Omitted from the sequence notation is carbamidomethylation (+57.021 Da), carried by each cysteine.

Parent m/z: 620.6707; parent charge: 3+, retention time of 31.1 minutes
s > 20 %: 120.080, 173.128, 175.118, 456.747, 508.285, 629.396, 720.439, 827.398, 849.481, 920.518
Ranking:
#1 AQLRDQDIAEVLSFVR, probability 90%
PTMs: none | Elemental formula: C81H134N24O26 | Precursor error: +0.1 ppm | Bond coverage: 6 of 15 | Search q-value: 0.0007 | Precursor neutral mass: 1858.990 Da | Order not fixed by the main ion series: A1-D7, V11-L12, S13-V15
Fragment ions:
175.12: y1
508.29: y4
720.44: y6
849.48: y7
920.52: y8
827.40: b7
120.08: F immonium

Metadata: Sample details: material: biological traces on historical clothing; extract: SDS-PAGE single band, trypsin digest. The enzyme used for digestion was trypsin. Mass spectrometer: Orbitrap Astral.